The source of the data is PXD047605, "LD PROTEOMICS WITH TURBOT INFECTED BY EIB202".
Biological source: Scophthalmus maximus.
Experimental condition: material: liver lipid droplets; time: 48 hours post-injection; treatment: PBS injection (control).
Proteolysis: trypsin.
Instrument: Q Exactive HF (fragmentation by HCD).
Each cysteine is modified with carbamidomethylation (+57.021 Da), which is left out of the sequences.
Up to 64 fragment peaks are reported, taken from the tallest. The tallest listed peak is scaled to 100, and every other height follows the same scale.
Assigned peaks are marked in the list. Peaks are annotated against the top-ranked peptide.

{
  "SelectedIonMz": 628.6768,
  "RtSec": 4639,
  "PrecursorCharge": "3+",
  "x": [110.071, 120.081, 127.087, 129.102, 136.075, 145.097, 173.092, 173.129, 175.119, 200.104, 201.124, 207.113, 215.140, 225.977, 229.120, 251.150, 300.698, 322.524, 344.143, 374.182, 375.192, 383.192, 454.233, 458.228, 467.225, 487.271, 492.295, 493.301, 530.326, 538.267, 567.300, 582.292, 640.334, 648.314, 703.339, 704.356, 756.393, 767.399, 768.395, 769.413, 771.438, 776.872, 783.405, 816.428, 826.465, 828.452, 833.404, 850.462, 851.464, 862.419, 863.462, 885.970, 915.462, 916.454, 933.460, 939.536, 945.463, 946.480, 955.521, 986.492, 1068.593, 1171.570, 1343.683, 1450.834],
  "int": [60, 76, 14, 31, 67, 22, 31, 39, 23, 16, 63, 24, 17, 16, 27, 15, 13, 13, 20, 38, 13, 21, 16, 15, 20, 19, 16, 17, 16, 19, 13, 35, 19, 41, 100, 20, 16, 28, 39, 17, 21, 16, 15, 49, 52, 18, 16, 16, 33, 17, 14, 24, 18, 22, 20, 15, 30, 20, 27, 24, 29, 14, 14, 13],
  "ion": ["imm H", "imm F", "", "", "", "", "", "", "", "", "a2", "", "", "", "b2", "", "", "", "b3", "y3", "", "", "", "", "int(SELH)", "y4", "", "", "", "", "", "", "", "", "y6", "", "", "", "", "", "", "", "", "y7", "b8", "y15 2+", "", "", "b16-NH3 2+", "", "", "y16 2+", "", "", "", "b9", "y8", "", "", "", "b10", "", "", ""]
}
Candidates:
1. IDDLKAGLLELSELHAF	99%
Mods: none; Calculated monoisotopic mass: 1883.0040 Da; Intensity explained: 40%; Observed mass: 1883.009 Da; Residues the ladder does not order: L4-L8, S12-E13, H15-F17